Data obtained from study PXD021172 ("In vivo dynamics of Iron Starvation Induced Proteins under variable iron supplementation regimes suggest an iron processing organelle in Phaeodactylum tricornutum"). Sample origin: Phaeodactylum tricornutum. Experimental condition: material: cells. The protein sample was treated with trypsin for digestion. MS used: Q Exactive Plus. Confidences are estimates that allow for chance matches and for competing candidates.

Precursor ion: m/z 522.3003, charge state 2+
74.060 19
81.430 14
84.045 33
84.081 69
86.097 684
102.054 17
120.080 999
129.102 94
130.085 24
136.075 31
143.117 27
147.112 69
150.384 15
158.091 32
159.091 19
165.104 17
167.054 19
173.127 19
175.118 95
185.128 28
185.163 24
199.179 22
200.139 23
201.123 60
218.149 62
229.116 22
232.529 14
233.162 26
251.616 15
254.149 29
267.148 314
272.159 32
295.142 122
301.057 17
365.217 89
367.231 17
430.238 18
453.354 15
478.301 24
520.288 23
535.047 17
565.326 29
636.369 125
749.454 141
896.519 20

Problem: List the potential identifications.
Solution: FFLASLFAK - very strong

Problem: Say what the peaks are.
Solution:
120.080  imm. F
86.097  imm. L/I
267.148  a2+
749.454  y7+
636.369  y6+
295.142  b2+
129.102  y1-H2O+
365.217  y3+
147.112  y1+
84.081  imm. K-NH3
218.149  y2+
201.123  y2-NH3+
272.159  LAS internal
565.326  y5+
254.149  LAS-H2O internal
185.128  LA internal
478.301  y4+
130.085  y1-NH3+
200.139  y2-H2O+
896.519  y8+

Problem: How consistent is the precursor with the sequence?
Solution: Since the calculated m/z is 522.2999, the error works out to +0.9 ppm.

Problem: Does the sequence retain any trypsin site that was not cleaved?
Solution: No site was missed.